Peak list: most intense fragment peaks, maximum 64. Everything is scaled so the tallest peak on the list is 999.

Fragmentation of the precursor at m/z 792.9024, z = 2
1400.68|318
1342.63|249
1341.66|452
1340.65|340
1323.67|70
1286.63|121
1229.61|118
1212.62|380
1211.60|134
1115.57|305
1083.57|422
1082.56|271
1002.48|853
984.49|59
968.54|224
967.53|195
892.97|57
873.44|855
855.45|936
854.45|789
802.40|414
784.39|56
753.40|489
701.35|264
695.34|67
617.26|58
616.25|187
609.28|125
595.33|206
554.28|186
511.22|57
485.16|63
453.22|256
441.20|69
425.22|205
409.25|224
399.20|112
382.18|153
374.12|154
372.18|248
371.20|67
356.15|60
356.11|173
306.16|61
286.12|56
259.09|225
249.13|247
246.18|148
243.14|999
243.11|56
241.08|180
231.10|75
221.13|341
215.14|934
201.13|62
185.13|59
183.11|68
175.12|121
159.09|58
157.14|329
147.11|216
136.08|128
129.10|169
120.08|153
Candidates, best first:
* ALGGGNLEATFTFMR 99%
Organism: Homo sapiens
Marked peaks: imm(F) = 120.08, a2 = 157.14, y1 = 175.12, b2 = 185.13, internal GGGN = 286.12, y2 = 306.16, y4 = 554.28, b8-NH3 = 695.34, y5 = 701.35, p-NH3^2+ = 784.39, y6 = 802.40, y7 = 873.44, y8 = 1002.48, y9 = 1115.57, y10-H2O = 1211.60, y10 = 1229.61, y11 = 1286.63, y13 = 1400.68

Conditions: The material is from Homo sapiens. Fragmentation method: HCD.